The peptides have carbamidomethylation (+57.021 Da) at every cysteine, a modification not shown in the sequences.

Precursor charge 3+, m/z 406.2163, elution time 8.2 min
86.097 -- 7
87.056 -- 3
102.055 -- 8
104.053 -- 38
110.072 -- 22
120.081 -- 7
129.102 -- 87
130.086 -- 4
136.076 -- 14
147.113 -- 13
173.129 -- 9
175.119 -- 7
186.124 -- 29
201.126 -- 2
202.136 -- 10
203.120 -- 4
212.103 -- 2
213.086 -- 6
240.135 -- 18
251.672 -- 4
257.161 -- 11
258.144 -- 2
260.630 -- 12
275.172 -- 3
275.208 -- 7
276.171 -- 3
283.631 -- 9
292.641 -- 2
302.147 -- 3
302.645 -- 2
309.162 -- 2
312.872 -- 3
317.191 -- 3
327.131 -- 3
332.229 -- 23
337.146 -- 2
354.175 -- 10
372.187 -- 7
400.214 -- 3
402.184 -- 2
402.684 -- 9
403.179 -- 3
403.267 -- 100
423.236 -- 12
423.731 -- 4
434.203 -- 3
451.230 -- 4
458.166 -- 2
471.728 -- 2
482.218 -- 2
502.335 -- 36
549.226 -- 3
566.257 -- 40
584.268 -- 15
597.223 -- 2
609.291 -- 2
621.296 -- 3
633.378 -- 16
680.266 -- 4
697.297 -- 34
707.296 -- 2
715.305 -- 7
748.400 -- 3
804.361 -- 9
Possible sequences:
1) EKNPDMVAGKK 99%
Mods: none | Chemical formula: C51H89N15O17S | Monoisotopic mass: 1215.6282 Da | Precursor mass error: -0.9 ppm | Matched intensity: 80% | Protein's organism: Nasonia vitripennis | Order not fixed by the main ion series: E1-K2
Fragment matches:
- imm N, 87.06
- a1, 102.06
- imm M, 104.05
- y1-H2O, 129.10
- y1-NH3, 130.09
- y1, 147.11
- GK internal, 186.12
- y4++, 202.14
- NP internal, 212.10
- PD internal, 213.09
- b2-H2O, 240.14
- y5++, 251.67
- AGK internal, 257.16
- b2, 258.14
- y2, 275.21
- b5-H2O++, 283.63
- b5++, 292.64
- y6++, 317.19
- NPD internal, 327.13
- y3, 332.23
- b3-H2O, 354.18
- b3, 372.19
- parent-H2O+++, 400.21
- y4, 403.27
- y8++, 423.24
- b8-H2O++, 434.20
- b4-H2O, 451.23
- b9++, 471.73
- y5, 502.34
- b5-H2O, 566.26
- b5, 584.27
- y6, 633.38
- b6-H2O, 697.30
- b6, 715.31
- y7, 748.40

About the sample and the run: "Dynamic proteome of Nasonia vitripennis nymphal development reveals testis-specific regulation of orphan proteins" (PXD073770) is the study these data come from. Sample source (organism): Nasonia vitripennis. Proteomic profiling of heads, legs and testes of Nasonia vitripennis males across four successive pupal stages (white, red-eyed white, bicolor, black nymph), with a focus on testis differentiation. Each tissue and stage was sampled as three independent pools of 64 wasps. Proteolysis: trypsin. Acquired on Q Exactive HF.